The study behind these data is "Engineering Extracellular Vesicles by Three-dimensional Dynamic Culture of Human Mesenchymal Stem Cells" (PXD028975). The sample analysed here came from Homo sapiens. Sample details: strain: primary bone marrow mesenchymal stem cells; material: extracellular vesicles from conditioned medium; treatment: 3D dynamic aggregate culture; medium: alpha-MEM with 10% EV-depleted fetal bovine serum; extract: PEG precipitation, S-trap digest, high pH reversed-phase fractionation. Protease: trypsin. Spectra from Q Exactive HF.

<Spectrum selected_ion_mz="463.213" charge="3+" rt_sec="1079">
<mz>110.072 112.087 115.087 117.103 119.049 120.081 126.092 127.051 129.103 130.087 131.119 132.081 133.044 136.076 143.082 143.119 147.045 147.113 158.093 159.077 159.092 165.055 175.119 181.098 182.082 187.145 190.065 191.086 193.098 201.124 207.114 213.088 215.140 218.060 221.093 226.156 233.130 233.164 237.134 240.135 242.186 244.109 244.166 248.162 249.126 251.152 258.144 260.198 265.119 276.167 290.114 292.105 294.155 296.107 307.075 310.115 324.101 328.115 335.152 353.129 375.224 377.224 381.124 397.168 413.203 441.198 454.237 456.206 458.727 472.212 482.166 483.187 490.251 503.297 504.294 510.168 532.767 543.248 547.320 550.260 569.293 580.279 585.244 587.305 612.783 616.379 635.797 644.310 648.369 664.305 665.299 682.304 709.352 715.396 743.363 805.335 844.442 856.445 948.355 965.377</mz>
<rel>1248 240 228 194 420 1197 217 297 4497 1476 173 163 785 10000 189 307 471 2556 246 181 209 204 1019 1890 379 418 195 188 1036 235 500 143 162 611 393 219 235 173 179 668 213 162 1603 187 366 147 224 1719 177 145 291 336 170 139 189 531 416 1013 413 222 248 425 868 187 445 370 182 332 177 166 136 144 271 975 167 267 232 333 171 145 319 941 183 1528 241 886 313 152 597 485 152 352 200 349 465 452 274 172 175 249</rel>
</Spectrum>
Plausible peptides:
1. YC[+57.0215]GYEKPDDIK (prob. 99%)
Mods: carbamidomethylation on C2
Calculated monoisotopic mass: 1386.6126 Da
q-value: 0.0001
Residues whose order the peaks leave open: none
Annotated peaks: 147.113 y1; 260.198 y2; 375.224 y3; 490.251 y4; 587.305 y5; 294.155 y5^2; 715.396 y6; 844.442 y7; 532.767 y9^2; 612.783 y10^2; 324.101 b2; 381.124 b3; 129.103 y1-H2O; 130.087 y1-NH3; 242.186 y2-H2O; 569.293 y5-H2O; 296.107 a2; 353.129 a3; 328.115 int. PDD; 441.198 int. PDDI; 456.206 int. KPDD; 510.168 int. C[+57.0215]GYE; 133.044 Imm-C(cam); 136.076 Imm-Y